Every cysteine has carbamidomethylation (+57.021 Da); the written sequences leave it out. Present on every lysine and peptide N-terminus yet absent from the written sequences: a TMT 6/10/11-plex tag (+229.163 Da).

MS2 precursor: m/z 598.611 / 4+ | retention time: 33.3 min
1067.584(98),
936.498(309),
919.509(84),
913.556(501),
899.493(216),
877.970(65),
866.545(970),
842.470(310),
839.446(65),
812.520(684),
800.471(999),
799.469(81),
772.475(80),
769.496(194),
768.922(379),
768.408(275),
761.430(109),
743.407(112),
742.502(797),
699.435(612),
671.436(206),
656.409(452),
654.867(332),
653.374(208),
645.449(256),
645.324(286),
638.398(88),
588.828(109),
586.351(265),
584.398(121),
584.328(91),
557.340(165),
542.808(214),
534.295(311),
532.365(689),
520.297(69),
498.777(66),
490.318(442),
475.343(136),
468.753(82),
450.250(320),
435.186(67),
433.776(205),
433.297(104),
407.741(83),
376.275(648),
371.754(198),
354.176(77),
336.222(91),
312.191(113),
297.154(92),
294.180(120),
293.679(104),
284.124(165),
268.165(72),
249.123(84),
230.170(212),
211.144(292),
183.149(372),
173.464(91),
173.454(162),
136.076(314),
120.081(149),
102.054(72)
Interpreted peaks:
- y1, 376.275
- y2, 475.343
- y3, 532.365
- y4, 645.449
- y5, 742.502
- y5^2, 371.754
- b5, 743.407
- b6, 842.470
- b7, 899.493
- b7^2, 450.250
- b8^2, 498.777
- b9, 1067.584
- b9^2, 534.295
- b11^2, 654.867
- b13^2, 768.922
- internal PLG, 268.165
- internal PAQ, 297.154
- internal GPAQ, 354.176
- immonium F, 120.081
- intact tag, 230.170
Candidates: {"THFAGVGPAQLLDLPLGVK": "high"}
Chemical formula: C106[13C]8H185N25[15N]2O28; Matched intensity: 35%; Bonds covered: 12 of 18; Taxon: Homo sapiens

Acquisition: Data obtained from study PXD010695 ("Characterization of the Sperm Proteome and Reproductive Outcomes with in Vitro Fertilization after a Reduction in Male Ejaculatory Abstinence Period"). The sample derives from Homo sapiens. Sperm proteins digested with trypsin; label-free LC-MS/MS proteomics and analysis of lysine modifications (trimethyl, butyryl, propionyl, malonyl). Sample conditions: material: sperm from semen; clinical group: normal. The peptides come from proteins digested with trypsin. Instrument: Orbitrap Fusion, HCD.